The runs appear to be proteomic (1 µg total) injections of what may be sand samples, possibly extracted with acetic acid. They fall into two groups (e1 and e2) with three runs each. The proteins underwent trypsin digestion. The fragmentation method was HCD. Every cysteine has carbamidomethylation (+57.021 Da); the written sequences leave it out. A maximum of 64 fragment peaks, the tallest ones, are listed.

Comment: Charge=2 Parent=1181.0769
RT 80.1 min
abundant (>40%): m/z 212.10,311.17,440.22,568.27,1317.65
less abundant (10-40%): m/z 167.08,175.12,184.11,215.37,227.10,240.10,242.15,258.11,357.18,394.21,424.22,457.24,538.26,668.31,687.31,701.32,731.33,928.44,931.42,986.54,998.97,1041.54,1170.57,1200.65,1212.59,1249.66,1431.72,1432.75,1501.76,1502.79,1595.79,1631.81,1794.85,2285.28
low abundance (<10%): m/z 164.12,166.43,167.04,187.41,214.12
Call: PNVEQYEAIFELNLYNNYK 99%
Modifications: none
Chemical formula: C109H157N25O34
Intensity explained: 59%
Cleavages seen: 14 of 18
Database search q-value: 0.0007
Observed mass: 2360.139 Da
Peak assignments: {"a2": 184.11, "b2": 212.10, "int NV": 214.12, "int EQ-H2O": 240.10, "int EQ": 258.11, "b3": 311.17, "int VEQ": 357.18, "y3": 424.22, "b4": 440.22, "y4": 538.26, "b5": 568.27, "y5": 701.32, "b6": 731.33, "y7": 928.44, "b8": 931.42, "y8": 1041.54, "y9": 1170.57, "y10": 1317.65, "y12": 1501.76}